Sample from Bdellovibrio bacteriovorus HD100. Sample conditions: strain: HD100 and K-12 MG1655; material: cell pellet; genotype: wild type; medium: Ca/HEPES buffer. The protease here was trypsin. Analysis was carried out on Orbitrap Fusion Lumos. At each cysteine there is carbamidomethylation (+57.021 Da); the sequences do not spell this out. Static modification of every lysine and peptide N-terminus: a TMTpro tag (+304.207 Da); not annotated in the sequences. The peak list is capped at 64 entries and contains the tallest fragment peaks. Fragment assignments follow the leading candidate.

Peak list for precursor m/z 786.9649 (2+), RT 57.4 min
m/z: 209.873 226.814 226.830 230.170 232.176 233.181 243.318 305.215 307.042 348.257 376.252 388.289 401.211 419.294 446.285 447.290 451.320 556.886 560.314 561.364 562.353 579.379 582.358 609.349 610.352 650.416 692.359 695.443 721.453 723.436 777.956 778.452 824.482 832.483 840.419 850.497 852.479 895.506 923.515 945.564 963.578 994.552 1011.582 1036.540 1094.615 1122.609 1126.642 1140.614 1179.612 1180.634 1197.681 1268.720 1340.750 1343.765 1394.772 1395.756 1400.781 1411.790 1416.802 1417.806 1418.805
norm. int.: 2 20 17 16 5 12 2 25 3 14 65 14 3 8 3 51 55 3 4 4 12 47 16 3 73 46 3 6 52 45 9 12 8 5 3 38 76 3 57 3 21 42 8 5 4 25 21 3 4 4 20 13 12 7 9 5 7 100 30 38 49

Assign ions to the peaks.
451.320	y1 +K
579.379	y2 +Q
650.416	y3 +A
721.453	y4 +A
850.497	y5 +E
963.578	y6 +L
1126.642	y7 +Y
1197.681	y8 +A
376.252	b1 +A
447.290	b2 +A
610.352	b3 +Y
723.436	b4 +L
852.479	b5 +E
923.515	b6 +A
994.552	b7 +A
1122.609	b8 +Q
561.364	y2-H2O
562.353	y2-NH3
832.483	y5-H2O
945.564	y6-H2O
348.257	a1
419.294	a2
582.358	a3
695.443	a4
824.482	a5
1094.615	a8
777.956	precursor-H2O++
778.452	precursor-NH3++
305.215	intact tag

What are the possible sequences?
AAYLEAAQK (very strong, 99%)

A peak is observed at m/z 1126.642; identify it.
You are looking at y7 at m/z 1126.642, which corresponds to the last 7 residues (YLEAAQK), charge 1+.

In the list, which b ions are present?
b1, b2, b3, b4, b5, b6, b7 and b8.

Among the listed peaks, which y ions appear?
y1, y2, y3, y4, y5, y6, y7 and y8.

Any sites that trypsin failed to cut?
Zero.